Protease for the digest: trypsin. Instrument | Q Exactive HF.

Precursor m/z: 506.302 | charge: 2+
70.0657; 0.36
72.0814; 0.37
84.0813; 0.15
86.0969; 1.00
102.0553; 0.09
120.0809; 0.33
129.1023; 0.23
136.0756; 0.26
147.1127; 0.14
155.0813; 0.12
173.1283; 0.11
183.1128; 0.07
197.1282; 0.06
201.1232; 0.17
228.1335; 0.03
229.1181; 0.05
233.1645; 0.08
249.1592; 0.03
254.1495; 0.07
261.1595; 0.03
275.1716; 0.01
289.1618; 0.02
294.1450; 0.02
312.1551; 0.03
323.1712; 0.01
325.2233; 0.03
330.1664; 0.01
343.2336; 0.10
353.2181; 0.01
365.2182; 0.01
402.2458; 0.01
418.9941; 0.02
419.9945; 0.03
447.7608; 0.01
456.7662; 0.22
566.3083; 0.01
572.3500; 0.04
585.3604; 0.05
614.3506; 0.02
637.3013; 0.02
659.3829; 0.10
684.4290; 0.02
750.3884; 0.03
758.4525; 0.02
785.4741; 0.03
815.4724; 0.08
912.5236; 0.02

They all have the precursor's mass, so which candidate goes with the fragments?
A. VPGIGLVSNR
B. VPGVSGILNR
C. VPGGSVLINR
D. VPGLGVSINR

Answer: B
Matching b and y ions: 7 for A, 11 for B, 8 for C and 8 for D.

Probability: 0.99
Matched peaks:
m/z 70.07: immonium P
m/z 72.08: immonium V
m/z 86.10: immonium L/I
m/z 155.08: internal PG
m/z 197.13: b2
m/z 228.13: internal LN
m/z 254.15: b3
m/z 289.16: y2
m/z 325.22: a4
m/z 353.22: b4
m/z 402.25: y3
m/z 447.76: y9-H2O++
m/z 456.77: y9++
m/z 572.35: y5
m/z 659.38: y6
m/z 758.45: y7
m/z 815.47: y8
m/z 912.52: y9